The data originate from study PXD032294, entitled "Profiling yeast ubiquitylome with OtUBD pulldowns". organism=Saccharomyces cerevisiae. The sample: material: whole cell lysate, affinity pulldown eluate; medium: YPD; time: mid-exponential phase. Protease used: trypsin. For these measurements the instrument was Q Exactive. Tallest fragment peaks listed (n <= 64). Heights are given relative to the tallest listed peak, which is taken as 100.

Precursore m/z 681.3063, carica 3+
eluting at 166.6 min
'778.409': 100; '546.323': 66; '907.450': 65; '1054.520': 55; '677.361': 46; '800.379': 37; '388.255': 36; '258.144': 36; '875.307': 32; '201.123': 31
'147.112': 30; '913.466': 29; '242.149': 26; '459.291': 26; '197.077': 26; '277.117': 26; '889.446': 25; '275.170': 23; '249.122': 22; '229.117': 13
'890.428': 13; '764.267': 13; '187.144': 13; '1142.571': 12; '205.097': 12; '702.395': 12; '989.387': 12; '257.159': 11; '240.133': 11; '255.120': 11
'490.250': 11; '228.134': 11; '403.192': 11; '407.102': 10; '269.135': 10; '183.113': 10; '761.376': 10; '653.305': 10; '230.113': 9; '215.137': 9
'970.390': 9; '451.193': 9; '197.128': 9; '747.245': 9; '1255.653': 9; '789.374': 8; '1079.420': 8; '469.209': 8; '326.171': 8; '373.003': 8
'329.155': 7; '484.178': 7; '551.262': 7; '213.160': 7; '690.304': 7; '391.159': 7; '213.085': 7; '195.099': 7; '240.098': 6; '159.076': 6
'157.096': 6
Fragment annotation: 147.112 is y1 | 275.170 is y2 | 388.255 is y3 | 459.291 is y4 | 546.323 is y5 | 677.361 is y6 | 778.409 is y7 | 907.450 is y8 | 1054.520 is y9 | 205.097 is b2 | 469.209 is b4 | 747.245 is b6 | 875.307 is b7 | 257.159 is y2-H2O | 258.144 is y2-NH3 | 889.446 is y8-H2O | 890.428 is y8-NH3 | 451.193 is b4-H2O | 159.076 is int(SA) | 242.149 is int(QL) | 249.122 is int(FE-CO) | 277.117 is int(FE) | 407.102 is int(C[Methylthio]EQ)
Peptide: FGYTC[Methylthio]EQLFETMSALQK (high)
Monoisotopic mass: 2040.8995 Da
Explained intensity: 61%
Species: Saccharomyces cerevisiae
Order taken from the database: F1-G2, Y3-T4, C5-E6